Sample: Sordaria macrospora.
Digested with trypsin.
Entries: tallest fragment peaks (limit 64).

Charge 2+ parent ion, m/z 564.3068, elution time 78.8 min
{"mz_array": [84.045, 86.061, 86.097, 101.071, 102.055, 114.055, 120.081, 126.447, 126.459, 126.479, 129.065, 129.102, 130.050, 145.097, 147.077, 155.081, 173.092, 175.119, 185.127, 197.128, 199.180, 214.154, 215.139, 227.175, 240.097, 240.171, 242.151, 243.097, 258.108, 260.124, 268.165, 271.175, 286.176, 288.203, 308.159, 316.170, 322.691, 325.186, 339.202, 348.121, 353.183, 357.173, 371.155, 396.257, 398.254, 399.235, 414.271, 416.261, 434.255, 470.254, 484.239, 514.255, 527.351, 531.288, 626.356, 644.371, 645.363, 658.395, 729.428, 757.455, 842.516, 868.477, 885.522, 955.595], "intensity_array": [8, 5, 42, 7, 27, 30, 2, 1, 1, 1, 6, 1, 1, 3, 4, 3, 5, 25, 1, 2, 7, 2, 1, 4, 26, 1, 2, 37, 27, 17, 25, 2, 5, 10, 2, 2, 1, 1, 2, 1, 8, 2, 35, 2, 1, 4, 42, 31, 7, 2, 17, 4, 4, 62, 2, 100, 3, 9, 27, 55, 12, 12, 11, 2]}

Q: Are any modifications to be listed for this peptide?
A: Yes, list acetylation on the N-terminus.

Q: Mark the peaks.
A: 175.119 y1, 288.203 y2, 416.261 y3, 531.288 y4, 644.371 y5, 322.691 y5^2, 757.455 y6, 885.522 y7, 114.055 b1, 243.097 b2, 371.155 b3, 484.239 b4, 271.175 y2-NH3, 399.235 y3-NH3, 626.356 y5-H2O, 434.255 y7-H2O^2, 86.061 a1, 199.180 int LL-CO, 214.154 int QL-CO, 227.175 int LL, 240.097 int EQ-H2O, 242.151 int QL, 258.108 int EQ, 357.173 int LDQ, 84.045 immonium E-H2O, 86.097 immonium L/I, 101.071 immonium Q, 102.055 immonium E

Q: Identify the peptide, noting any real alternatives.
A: [+42.0106]-AEQLLDQIR
Confidence: 99%
Further peaks fit a co-eluting peptide: ATLLAMIPGLK, 2+, precursor 564.35. Ions: 173.092 b2, 286.176 b3, 414.271 y4, 527.351 y5, 658.395 y6, 729.428 y7, 842.516 y8, 955.595 y9